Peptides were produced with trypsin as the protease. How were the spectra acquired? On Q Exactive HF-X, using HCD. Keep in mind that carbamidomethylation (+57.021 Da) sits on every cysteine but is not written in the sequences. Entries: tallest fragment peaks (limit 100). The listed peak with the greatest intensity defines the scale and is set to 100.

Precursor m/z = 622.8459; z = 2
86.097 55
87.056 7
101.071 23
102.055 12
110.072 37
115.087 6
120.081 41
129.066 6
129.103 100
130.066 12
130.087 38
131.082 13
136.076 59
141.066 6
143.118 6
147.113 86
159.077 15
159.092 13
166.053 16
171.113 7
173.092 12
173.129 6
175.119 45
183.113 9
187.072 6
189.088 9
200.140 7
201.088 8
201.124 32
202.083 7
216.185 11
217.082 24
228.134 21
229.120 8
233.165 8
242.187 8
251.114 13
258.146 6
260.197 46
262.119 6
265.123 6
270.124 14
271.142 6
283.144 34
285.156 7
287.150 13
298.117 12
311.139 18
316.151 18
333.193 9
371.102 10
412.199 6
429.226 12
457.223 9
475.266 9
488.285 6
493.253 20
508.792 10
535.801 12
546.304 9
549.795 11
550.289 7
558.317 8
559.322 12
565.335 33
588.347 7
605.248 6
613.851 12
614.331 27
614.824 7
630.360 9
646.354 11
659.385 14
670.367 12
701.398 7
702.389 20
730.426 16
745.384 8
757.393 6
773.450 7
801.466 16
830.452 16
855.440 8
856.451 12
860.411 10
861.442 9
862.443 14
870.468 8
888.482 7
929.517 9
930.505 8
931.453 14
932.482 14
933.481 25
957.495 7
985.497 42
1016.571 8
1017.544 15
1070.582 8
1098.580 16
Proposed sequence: VTGVDREVEIK 0.75
Neutral mass: 1243.677 Da
Assigned peaks: 147.113 y1, 260.197 y2, 773.450 y6, 888.482 y7, 201.124 b2, 258.146 b3, 757.393 b7, 856.451 b8, 985.497 b9, 493.253 b9++, 1098.580 b10, 549.795 b10++, 129.103 y1-H2O, 130.087 y1-NH3, 242.187 y2-H2O, 870.468 y7-H2O, 183.113 b2-H2O, 173.129 a2, 1070.582 a10, 614.331 parent-NH3++, 86.097 immonium L/I, 102.055 immonium E